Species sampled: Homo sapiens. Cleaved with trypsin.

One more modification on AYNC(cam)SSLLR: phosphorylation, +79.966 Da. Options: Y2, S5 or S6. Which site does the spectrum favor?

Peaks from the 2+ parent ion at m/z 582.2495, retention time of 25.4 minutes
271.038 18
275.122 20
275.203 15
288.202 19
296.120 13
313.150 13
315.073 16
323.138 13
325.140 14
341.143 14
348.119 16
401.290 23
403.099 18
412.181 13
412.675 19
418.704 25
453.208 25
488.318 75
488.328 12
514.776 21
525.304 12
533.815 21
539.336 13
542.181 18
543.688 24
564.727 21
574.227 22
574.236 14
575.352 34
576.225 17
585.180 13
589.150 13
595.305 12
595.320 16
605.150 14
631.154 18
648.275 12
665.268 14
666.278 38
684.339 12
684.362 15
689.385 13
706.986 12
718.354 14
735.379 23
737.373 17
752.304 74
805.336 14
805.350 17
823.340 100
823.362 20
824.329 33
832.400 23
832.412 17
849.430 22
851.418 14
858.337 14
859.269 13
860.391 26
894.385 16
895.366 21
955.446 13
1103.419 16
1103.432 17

Y2 accounts for y5 at 575.352, y6 at 735.379 and y7 at 849.430, which S5 cannot do. The ions y4 at 488.318, y5 at 575.352 and y6 at 735.379 fit Y2 and not S6. The location is Y2: AY(ph)NC(cam)SSLLR.

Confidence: 99%
Matched peaks:
288.202,y2
315.073,b2
401.290,y3
488.318,y4
575.352,y5
589.150,b4
718.354,y6-NH3
735.379,y6
832.400,y7-NH3
849.430,y7
859.269,b7-NH3